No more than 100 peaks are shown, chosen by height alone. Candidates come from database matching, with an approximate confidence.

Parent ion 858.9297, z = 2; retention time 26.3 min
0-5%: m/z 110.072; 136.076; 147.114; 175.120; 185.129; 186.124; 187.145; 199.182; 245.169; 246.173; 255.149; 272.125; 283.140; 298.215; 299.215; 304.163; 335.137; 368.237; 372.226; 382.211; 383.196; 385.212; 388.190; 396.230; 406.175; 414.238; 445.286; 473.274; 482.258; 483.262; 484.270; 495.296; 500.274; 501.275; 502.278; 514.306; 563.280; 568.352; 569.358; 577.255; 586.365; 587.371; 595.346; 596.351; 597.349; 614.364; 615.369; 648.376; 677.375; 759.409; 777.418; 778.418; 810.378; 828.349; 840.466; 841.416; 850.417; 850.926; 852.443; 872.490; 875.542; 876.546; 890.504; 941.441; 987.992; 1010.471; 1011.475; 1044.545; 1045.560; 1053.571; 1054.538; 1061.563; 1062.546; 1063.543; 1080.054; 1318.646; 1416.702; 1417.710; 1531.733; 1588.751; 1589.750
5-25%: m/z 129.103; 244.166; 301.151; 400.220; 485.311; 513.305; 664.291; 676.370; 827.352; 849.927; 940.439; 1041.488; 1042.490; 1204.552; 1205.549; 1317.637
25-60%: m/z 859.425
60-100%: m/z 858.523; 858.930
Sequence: KGDVLYTIYSGSEER
Est. probability: 0.99
Modifications: none; Monoisotopic mass: 1715.8366 Da; Bond coverage: 12 of 14; Source protein: AMP phosphorylase (MMP0327, Q6M0E4); Position in protein: 464-478; Measured neutral mass: 1715.845 Da; Stretches of unproven order: G11-E13
Labelled peaks: 136.076 imm(Y), 175.120 y1, 186.124 b2, 272.125 int. GDV, 283.140 b3-18, 301.151 b3, 304.163 y2, 372.226 a4, 382.211 b4-18, 383.196 b4-17, 385.212 int. GDVL, 400.220 b4, 485.311 a5, 495.296 b5-18, 513.305 b5, 514.306 b5 iso1, 577.255 y5, 648.376 a6, 664.291 y6, 676.370 b6, 677.375 b6 iso1, 759.409 b7-18, 777.418 b7, 778.418 b7 iso1, 827.352 y7, 828.349 y7 iso1, 849.927 parent-18^2, 850.417 parent-17^2, 850.926 parent-17^2 iso1, 858.930 parent^2, 859.425 parent^2 iso1, 872.490 b8-18, 890.504 b8, 940.439 y8, 941.441 y8 iso1, 1041.488 y9, 1042.490 y9 iso1, 1053.571 b9, 1204.552 y10, 1205.549 y10 iso1, 1317.637 y11, 1318.646 y11 iso1, 1416.702 y12, 1417.710 y12 iso1, 1531.733 y13, 1588.751 y14, 1589.750 y14 iso1

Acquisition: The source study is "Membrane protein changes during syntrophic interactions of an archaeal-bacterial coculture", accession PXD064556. The study's record names Nitratidesulfovibrio vulgaris str. Hildenborough and Methanococcus maripaludis S2. Sample conditions: treatment: monoculture; material: whole cells; medium: CCMA medium, anaerobic, 37 °C; time: stationary phase. Proteins were proteolysed with trypsin. Precursors were fragmented using HCD; instrument: Orbitrap Exploris 480.